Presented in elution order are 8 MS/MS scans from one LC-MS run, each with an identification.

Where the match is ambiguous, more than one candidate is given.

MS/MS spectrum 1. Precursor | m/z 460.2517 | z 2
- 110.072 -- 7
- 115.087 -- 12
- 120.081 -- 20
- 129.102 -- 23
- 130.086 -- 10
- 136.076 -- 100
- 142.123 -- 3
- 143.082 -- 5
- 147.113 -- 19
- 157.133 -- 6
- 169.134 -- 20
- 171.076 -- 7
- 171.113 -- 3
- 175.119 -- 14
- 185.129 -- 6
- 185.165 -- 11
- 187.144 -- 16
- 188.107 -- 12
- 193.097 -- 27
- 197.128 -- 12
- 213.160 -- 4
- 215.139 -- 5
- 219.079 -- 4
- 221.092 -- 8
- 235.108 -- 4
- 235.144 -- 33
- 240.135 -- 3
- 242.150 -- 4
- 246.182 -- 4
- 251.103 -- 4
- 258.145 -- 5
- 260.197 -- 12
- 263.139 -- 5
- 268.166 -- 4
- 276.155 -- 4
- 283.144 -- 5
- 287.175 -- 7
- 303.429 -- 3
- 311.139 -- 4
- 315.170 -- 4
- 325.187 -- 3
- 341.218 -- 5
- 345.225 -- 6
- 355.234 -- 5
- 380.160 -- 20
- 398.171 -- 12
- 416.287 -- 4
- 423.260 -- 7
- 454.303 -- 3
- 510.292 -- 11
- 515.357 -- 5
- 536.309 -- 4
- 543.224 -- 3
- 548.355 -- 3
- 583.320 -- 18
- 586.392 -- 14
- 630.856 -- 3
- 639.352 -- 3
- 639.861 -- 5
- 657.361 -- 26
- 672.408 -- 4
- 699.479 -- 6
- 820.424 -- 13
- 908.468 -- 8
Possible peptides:
1. VYFSYLK (confident, 99%)
PTMs: none
Precursor error: +4.1 ppm
Observed mass: 918.489 Da
Fragment assignments: immonium F 120.081, y1-18 129.102, y1-17 130.086, immonium Y 136.076, y1 147.113, int. FS 235.108, a2 235.144, int. SY 251.103, y2 260.197, b2 263.139, int. YF-28 283.144, int. YF 311.139, int. YFS-18 380.160, int. YFS 398.171, y3 423.260, y4 510.292, y5-18 639.352, y5 657.361, y6 820.424
Likely also present: GYLAVAVVK/2 at m/z 460.28, with b2 221.092, y2 246.182, y4 416.287, y5 515.357, y6 586.392, y7 699.479

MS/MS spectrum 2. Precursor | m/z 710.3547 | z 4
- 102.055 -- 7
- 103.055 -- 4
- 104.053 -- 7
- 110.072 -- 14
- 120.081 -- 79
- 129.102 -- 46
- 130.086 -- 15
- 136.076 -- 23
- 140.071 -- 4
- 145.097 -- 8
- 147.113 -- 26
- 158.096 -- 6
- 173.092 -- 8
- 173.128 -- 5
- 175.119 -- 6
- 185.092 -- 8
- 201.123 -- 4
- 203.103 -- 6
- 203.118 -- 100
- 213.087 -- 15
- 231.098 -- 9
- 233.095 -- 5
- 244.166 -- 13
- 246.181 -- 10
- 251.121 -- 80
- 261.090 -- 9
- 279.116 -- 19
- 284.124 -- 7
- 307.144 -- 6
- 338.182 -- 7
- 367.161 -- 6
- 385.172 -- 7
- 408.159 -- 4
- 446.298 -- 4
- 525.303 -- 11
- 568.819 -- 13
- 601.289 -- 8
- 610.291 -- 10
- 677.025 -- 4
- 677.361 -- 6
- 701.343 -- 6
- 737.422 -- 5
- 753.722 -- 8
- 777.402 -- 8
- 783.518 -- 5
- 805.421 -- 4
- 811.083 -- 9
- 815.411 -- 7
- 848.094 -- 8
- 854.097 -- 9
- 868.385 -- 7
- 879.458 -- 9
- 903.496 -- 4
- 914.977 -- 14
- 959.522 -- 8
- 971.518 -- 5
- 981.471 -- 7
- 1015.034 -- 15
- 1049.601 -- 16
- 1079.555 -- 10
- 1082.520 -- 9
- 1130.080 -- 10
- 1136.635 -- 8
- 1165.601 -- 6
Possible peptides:
1. FMETATESLAKYNSESPSKQYSLVK (confident, 99%)
PTMs: none
Precursor error: +3.6 ppm
Observed mass: 2837.390 Da
Fragment assignments: immonium E 102.055, immonium M 104.053, immonium F 120.081, y1-18 129.102, y1-17 130.086, immonium Y 136.076, int. TA-28 145.097, y1 147.113, int. TA 173.092, int. SP 185.092, int. ET-28 203.103, int. ET-18 213.087, int. ET 231.098, int. ME-28 233.095, y2 246.181, a2 251.121, int. ME 261.090, b2 279.116, b3 408.159, y4 446.298, y9^2 525.303, y10^2 568.819, y18^3 677.025, y18^3 isotope 677.361, y6 737.422, y20^3 753.722, y21^3 777.402, y22^3 811.083, y14^2 815.411, y23^3 854.097, y15^2 879.458, y16^2 914.977, y17^2 971.518, y18^2 1015.034, y9 1049.601, y19^2 1079.555, y20^2 1130.080, y10 1136.635, y21^2 1165.601
Likely also present: SLHTLFGDELC[+57.0215]K/2 at m/z 710.35, with b2 201.123, y2 307.144, b3 338.182, y7 868.385, y8 981.471, y9 1082.520

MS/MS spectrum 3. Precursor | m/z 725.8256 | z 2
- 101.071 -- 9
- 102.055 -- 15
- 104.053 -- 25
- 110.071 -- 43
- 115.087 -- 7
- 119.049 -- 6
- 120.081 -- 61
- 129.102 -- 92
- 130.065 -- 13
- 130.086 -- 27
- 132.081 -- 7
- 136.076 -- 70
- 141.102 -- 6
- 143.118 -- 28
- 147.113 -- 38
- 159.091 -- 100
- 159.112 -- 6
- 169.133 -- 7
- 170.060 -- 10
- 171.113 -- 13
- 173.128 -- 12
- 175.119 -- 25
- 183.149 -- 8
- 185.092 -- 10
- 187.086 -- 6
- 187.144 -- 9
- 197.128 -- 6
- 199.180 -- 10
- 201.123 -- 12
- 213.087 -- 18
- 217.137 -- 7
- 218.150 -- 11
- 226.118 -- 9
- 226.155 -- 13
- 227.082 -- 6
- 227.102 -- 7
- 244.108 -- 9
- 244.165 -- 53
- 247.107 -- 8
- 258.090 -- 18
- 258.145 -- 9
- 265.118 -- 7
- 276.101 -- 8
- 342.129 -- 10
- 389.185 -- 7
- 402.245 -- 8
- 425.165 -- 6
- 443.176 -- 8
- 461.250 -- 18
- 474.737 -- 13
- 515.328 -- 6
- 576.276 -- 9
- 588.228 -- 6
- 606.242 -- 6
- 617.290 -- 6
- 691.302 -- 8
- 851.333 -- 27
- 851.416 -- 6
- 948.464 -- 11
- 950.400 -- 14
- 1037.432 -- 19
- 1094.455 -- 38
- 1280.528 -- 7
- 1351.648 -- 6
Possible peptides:
1. GIWGSVC[+57.0215]DDGWAK (confident, 99%)
PTMs: carbamidomethylation on C7
Precursor error: +1.3 ppm
Observed mass: 1449.637 Da
Fragment assignments: y1-18 129.102, y1-17 130.086, a2 143.118, y1 147.113, immonium W 159.091, b2 171.113, y2-17 201.123, y2 218.150, y4 461.250, y5 576.276, y6 691.302, y7 851.333, y8 950.400, y9 1037.432, y10 1094.455, y11 1280.528

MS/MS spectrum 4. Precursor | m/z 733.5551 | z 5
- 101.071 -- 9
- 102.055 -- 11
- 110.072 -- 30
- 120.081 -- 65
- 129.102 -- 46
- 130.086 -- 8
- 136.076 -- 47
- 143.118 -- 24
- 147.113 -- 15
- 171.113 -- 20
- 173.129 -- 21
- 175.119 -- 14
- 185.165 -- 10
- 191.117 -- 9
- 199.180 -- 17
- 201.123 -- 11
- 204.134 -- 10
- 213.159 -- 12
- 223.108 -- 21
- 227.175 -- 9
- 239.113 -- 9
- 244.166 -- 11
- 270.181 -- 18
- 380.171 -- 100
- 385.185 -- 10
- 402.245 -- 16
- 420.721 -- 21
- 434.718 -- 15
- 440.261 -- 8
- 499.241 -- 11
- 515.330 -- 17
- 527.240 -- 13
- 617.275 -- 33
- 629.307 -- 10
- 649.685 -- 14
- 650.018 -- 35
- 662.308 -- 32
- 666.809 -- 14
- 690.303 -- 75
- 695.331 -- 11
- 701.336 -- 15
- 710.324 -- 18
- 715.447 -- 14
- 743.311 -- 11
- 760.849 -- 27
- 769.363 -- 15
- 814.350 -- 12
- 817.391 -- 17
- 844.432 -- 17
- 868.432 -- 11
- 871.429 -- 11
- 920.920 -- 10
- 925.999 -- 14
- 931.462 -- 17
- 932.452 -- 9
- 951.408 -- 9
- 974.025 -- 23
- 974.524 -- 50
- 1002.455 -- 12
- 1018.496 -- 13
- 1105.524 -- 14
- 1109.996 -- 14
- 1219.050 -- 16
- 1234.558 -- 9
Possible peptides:
1. AGEEEPLAVAWSTHGPADLVLTSVGPQHAGTYSC[+57.0215]R (probable, 90%)
PTMs: carbamidomethylation on C34
Precursor error: -0.9 ppm
Observed mass: 3662.739 Da
Fragment assignments: a2 101.071, immonium E 102.055, immonium H 110.072, immonium Y 136.076, y1 175.119, y11^2 617.275, y12^2 666.809, y13^2 710.324, y6 743.311, y14^2 760.849, y7 814.350, y15^2 817.391, y8 951.408

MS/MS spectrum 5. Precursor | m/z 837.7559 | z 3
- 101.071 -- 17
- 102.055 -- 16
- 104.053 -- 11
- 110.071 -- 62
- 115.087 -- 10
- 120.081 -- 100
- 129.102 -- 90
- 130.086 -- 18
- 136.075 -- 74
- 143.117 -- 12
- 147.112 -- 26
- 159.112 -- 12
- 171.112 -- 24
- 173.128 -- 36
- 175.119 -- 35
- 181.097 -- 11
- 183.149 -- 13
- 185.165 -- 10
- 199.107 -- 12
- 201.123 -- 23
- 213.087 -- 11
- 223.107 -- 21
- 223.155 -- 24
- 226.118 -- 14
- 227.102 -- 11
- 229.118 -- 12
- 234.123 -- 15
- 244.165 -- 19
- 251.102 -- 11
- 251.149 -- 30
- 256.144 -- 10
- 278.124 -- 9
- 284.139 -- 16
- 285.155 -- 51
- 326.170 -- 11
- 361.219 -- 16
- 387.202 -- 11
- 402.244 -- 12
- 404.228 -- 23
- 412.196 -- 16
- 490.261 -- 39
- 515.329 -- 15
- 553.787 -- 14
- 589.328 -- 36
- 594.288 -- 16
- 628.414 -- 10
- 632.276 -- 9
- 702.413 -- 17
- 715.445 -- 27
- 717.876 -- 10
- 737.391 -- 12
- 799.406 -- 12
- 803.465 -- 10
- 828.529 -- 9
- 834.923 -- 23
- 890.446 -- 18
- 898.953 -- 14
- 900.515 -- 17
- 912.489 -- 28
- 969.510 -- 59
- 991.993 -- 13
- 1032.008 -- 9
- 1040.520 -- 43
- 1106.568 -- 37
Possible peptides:
1. LGNFPWQAYTNIHGPGGGALLGDR (confident, 99%)
PTMs: none
Precursor error: +0.2 ppm
Observed mass: 2510.246 Da
Fragment assignments: immonium Q 101.071, immonium H 110.071, immonium F 120.081, immonium Y 136.075, a2 143.117, b2 171.112, y1 175.119, int. IH-28 223.155, int. IH 251.149, int. PW-28 256.144, int. PW 284.139, b3 285.155, int. PWQ 412.196, y12^2 553.787, y15^2 717.876, y16^2 799.406, y17^2 834.923, y18-17^2 890.446, y18^2 898.953, y10 912.489, y11 969.510, y19^2 991.993, y20-17^2 1032.008, y20^2 1040.520, y12 1106.568

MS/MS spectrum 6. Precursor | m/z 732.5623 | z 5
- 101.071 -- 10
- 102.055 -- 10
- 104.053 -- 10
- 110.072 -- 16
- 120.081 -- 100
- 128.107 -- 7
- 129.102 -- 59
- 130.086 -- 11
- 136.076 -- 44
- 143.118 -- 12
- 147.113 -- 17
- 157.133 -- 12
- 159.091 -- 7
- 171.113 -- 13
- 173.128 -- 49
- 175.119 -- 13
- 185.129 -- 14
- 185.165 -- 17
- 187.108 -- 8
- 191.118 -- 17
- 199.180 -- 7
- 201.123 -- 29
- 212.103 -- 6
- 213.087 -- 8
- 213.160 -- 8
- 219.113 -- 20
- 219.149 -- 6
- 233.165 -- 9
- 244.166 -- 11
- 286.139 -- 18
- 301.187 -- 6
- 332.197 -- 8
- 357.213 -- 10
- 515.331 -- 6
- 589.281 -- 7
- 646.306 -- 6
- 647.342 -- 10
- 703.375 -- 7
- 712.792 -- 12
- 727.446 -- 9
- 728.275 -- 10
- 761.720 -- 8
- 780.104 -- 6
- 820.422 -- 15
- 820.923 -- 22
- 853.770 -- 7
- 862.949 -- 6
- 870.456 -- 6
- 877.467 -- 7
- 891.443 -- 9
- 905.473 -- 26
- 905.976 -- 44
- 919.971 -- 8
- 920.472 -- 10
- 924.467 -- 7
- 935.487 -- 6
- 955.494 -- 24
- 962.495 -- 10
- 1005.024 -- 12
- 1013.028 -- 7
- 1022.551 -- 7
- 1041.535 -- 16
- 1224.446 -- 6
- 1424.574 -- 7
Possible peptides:
1. VTYDVNRDDAC[+57.0215]DLLVANNYFAHFFAPQNLKK (probable, 90%)
PTMs: carbamidomethylation on C11
Precursor error: +2.1 ppm
Observed mass: 3657.775 Da
Fragment assignments: immonium Q 101.071, immonium H 110.072, immonium F 120.081, y1-18 129.102, y1-17 130.086, immonium Y 136.076, y1 147.113, a2 173.128, b2 201.123, b12^2 712.792, y6 727.446, y14^2 862.949, y15^2 919.971, y15^2 isotope 920.472, y16^2 955.494, y17^2 1005.024, b12 1424.574

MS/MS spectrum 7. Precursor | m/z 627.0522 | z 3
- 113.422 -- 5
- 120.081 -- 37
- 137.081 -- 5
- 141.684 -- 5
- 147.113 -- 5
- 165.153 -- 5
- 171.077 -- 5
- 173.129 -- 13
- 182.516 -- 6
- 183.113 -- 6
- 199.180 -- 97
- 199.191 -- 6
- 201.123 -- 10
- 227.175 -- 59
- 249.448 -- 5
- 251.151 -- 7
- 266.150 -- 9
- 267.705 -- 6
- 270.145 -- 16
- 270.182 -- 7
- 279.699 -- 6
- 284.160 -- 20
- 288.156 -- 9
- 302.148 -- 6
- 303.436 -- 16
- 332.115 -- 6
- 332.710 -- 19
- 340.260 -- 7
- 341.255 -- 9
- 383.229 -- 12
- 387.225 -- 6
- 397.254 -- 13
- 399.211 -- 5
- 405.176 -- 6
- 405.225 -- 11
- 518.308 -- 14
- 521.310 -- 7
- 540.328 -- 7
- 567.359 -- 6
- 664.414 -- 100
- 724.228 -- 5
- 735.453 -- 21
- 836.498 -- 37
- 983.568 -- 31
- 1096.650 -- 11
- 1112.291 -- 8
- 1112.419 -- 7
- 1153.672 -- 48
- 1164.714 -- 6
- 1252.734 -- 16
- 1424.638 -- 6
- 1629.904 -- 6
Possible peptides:
1. LLLSTVVGLFTAPGLHLK (confident, 99%)
PTMs: none
Precursor error: +0.3 ppm
Observed mass: 1878.135 Da
Fragment assignments: immonium F 120.081, y1 147.113, int. LS-28 173.129, int. LS-18 183.113, a2 199.180, int. LS 201.123, b2 227.175, int. LH 251.151, int. TAP 270.145, int. VGL 270.182, int. STV 288.156, y6^2 332.710, b3 340.260, int. STVV 387.225, y3 397.254, int. PGLH 405.225, int. PGLHL 518.308, y5 567.359, y6 664.414, y7 735.453, y8 836.498, y9 983.568, y10 1096.650, y11 1153.672, y12 1252.734

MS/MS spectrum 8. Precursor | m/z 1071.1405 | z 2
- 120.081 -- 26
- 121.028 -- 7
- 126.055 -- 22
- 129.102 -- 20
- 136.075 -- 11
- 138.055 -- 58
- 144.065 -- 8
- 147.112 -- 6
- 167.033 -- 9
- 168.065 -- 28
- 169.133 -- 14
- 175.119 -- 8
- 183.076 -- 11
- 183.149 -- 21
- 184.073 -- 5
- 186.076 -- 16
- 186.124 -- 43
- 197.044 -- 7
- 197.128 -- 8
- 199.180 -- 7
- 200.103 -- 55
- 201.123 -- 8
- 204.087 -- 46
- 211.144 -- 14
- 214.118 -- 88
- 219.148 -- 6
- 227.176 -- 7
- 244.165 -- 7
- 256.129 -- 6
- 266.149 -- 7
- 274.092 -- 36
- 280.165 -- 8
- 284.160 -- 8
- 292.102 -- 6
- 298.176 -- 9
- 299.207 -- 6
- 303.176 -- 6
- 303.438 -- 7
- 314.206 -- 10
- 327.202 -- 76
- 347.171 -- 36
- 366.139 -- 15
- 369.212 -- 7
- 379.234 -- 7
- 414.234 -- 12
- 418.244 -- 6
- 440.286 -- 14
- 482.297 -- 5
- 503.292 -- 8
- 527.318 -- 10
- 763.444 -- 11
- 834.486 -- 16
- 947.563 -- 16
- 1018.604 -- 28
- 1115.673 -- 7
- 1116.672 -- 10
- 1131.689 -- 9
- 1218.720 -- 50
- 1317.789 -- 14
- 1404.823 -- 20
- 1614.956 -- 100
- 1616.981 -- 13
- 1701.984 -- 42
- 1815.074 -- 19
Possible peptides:
1. NVILSPLSVSIALAFLSLGAR (confident, 99%)
PTMs: none
Precursor error: +2.1 ppm
Observed mass: 2140.266 Da
Fragment assignments: immonium F 120.081, y1 175.119, int. PL-28 183.149, a2 186.124, int. IL-28 199.180, int. LS 201.123, int. PL 211.144, b2 214.118, int. IL 227.176, int. LSP-18 280.165, int. LSP 298.176, a3 299.207, y3 303.176, int. ILS 314.206, b3 327.202, b4 440.286, y5 503.292, b5 527.318, y7 763.444, y8 834.486, y9 947.563, y10 1018.604, y11 1131.689, y12 1218.720, y13 1317.789, y14 1404.823, y16 1614.956, y17 1701.984, y18 1815.074

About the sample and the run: The proteins were cleaved with trypsin. Analysis was carried out on Q Exactive HF-X.